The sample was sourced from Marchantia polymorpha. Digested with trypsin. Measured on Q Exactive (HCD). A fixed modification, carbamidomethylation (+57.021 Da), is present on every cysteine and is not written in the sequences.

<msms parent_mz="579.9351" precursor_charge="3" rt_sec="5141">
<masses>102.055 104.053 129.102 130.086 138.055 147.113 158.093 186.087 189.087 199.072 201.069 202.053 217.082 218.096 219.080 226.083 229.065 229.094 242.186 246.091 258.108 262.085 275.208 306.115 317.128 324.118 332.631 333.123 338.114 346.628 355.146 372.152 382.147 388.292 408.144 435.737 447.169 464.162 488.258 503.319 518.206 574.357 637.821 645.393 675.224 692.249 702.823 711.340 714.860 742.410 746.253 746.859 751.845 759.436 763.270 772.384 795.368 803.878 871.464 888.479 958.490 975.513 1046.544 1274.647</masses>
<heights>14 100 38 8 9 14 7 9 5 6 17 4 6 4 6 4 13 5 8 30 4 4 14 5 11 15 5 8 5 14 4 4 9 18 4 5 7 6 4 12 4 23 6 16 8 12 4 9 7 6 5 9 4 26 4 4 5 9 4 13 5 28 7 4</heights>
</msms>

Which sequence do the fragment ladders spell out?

Precursor record: m/z 579.9351 | charge 3+ | neutral mass 1736.783 Da.

y ions in order from the C-terminus, measured from water plus a proton (19.018):
y1 147.113: +128.095 = K
y2 275.208: +128.095 = K
y3 388.292: +113.084 = L/I
y4 503.319: +115.027 = D
y5 574.357: +71.038 = A
y6 645.393: +71.036 = A
y7 759.436: +114.043 = N
y8 888.479: +129.043 = E
y9 975.513: +87.034 = S
y10 1046.544: +71.031 = A
Intact peptide (MH+) less the final y ion: 691.25 = a stretch that the mass alone does not identify

Reading from the N-terminal end, the b series starts at a proton (1.007):
b2 246.091: +245.084 = maybe M + N; order not shown
b3 317.128: +71.037 = A
b4 464.162: +147.034 = M(+15.99)
b6 692.249: +228.087 = maybe M + P, or N + N; order not shown

Combined: {245.084}AM(ox){228.087}ASENAADLKK. These steps give only the mass of each gap. Leu and Ile weigh the same, so both are written L.

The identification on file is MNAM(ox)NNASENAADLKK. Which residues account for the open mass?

MN accounts for the 245.084 gap (calc. 245.083).
NN accounts for the 228.087 gap (calc. 228.086).
The whole peptide comes to 1736.782 Da, against 1736.783 measured.

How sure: confident, 99%
Ions assigned:
102.055: imm(E)
104.053: imm(M)
129.102: y1-H2O
130.086: y1-NH3
147.113: y1
158.093: NA-CO internal
186.087: NA internal
189.087: SE-CO internal
199.072: SE-H2O internal
217.082: SE internal
218.096: a2
219.080: AM(ox) internal
229.065: b2-NH3
229.094: NN internal
242.186: LK internal
246.091: b2
258.108: AAD internal
262.085: M(ox)N internal
275.208: y2
317.128: b3
333.123: NAM(ox) internal
372.152: NAAD internal
388.292: y3
435.737: y8-H2O++
447.169: NAM(ox)N internal
464.162: b4
488.258: y9++
503.319: y4
574.357: y5
637.821: y12++
645.393: y6
675.224: b6-NH3
692.249: b6
702.823: y13-NH3++
711.340: y13++
714.860: y14-CH4SO++
742.410: y7-NH3
746.253: b7-NH3
746.859: y14++
759.436: y7
795.368: y15-NH3++
803.878: y15++
888.479: y8
958.490: y9-NH3
975.513: y9
1046.544: y10